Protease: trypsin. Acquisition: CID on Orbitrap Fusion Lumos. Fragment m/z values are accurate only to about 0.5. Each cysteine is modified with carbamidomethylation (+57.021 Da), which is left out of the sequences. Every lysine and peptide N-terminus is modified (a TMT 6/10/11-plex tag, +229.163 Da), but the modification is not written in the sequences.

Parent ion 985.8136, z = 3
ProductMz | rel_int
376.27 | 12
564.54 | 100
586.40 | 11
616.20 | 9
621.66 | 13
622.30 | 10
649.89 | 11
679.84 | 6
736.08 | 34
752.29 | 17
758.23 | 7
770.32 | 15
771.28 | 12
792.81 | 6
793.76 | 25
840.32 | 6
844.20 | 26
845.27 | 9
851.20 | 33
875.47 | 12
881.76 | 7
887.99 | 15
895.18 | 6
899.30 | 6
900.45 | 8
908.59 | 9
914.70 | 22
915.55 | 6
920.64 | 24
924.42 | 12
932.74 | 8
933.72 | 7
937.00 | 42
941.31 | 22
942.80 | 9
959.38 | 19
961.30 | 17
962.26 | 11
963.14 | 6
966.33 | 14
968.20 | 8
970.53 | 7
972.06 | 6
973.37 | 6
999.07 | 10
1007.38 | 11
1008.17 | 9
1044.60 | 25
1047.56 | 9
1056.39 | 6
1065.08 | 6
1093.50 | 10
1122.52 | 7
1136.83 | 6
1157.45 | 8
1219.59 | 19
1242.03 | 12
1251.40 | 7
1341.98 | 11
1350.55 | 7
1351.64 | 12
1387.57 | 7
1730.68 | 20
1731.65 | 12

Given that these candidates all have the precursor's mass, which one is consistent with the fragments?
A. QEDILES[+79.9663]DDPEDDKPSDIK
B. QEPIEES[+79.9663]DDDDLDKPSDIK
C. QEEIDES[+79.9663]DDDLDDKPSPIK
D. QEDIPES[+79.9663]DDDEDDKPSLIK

Option C. Matched b and y ions: 1 for A, 3 for B, 15 for C and 5 for D.

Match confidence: 99%
Peaks accounted for: 376.27 = y1, 586.40 = y3, 770.32 = y5, 564.54 = y6++, 621.66 = y7++, 736.08 = y9++, 793.76 = y10++, 851.20 = y11++, 908.59 = y12++, 1056.39 = y14++, 616.20 = b3, 844.20 = b5, 973.37 = b6, 914.70 = b13++, 1093.50 = b14++, 752.29 = y5-H2O, 899.30 = y12-H2O++, 942.80 = y13-H3PO4++, 1007.38 = y14-H3PO4++, 1047.56 = y14-H2O++, 1065.08 = y15-H3PO4++, 1122.52 = b7-H2O, 1157.45 = b8-H3PO4, 1387.57 = b10-H3PO4, 1730.68 = b13-H3PO4, 1044.60 = b14-H3PO4++, 1136.83 = b16-H3PO4++, 845.27 = b5 13C, 1731.65 = b13-H3PO4 13C